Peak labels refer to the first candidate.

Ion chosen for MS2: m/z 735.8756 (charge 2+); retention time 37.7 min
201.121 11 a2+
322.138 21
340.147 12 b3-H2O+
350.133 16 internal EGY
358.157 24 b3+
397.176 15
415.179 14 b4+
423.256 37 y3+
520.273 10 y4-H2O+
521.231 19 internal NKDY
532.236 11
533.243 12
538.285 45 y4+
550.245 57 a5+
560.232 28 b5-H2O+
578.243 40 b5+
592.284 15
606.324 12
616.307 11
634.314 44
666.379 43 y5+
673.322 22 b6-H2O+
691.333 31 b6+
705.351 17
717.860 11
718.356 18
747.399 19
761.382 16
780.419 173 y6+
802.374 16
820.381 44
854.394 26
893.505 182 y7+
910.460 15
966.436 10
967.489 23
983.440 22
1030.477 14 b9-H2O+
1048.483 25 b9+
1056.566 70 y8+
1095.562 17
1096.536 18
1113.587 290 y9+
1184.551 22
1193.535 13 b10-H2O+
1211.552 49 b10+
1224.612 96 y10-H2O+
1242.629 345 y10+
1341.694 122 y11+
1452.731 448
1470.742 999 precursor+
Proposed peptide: EVEGYINKDYIK, 99%
PTMs: none
Molecular formula: C67H103N15O22
Theoretical neutral mass: 1469.7402 Da
Share of listed intensity explained: 76%
Protein match: Serpin family A member 4 (LOC116046957, A0A8C9YKM6)
Neutral mass: 1469.737 Da

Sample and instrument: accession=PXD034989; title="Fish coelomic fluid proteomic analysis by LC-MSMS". Digestion enzyme: trypsin. Tandem mass spectra were obtained on timsTOF Pro.